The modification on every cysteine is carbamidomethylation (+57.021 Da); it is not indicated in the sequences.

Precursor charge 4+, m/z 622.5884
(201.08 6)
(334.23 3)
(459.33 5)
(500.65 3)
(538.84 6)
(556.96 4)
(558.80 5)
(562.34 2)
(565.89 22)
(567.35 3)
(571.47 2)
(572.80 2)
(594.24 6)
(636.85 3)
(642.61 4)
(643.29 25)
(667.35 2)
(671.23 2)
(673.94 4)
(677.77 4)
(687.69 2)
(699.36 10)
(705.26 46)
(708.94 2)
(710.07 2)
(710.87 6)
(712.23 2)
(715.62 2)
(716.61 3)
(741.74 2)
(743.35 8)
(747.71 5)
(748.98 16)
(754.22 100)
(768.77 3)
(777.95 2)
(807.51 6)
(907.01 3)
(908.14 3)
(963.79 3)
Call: DIFWLTVKMLKICGSHVGNRI
Reliability: secure
Runners-up: nothing close
Monoisotopic mass: 2486.3290 Da; Precursor error: -1.8 ppm; Bond coverage: 6 of 20; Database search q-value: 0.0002; Organism: Schizosaccharomyces pombe
Matched peaks: {"201.08": "a2", "459.33": "y4", "556.96": "y10²⁺", "562.34": "b4", "743.35": "y13²⁺", "754.22": "y19³⁺", "907.01": "y16²⁺", "963.79": "y17²⁺"}

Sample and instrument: Taxon: Schizosaccharomyces pombe OY26. Conditions of this sample: strain: oy26; material: whole cell lysate; extract: in-gel digest with AspN. Digestion: Asp-N. Acquisition details: instrument LTQ Orbitrap Elite, fragmentation CID. Fragment m/z values are accurate only to about 0.5.